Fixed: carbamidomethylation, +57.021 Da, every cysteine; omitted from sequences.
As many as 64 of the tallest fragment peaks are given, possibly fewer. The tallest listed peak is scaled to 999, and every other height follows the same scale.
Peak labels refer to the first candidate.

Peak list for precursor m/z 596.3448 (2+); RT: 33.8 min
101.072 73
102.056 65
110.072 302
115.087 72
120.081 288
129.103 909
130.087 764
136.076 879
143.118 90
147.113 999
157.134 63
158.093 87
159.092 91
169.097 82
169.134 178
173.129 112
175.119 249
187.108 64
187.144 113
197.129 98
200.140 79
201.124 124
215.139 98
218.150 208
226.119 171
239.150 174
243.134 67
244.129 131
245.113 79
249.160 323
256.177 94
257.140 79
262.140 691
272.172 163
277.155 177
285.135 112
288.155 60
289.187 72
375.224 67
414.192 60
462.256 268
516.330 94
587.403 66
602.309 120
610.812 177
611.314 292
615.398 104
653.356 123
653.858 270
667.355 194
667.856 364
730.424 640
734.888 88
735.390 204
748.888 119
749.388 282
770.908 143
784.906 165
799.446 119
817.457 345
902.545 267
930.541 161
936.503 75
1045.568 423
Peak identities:
y1	147.113
y2	262.140
y3	375.224
y4	462.256
y8	936.503
b2	256.177
b4	516.330
b5	615.398
b6	730.424
b7	817.457
b8	930.541
b9	1045.568
y1-H2O	129.103
y1-NH3	130.087
y2-H2O	244.129
y2-NH3	245.113
b2-NH3	239.150
b7-H2O	799.446
a5	587.403
a8	902.545
internal-SL-CO	173.129
internal-SL	201.124
F immonium	120.081
Rank 1: VRLFVDSLDK
Reliability: firm
Other candidates: -
Chemical formula: C54H90N14O16
Calculated mass: 1190.6659 Da
Precursor mass error: +7.7 ppm
Order not fixed by the main ion series: V1-R2, L3-F4

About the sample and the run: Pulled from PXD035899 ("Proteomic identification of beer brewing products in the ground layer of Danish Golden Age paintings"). The sample: material: painting ground layer (canvas). Enzyme: trypsin. The measurements used Q Exactive HF as the mass spectrometer and HCD for fragmentation.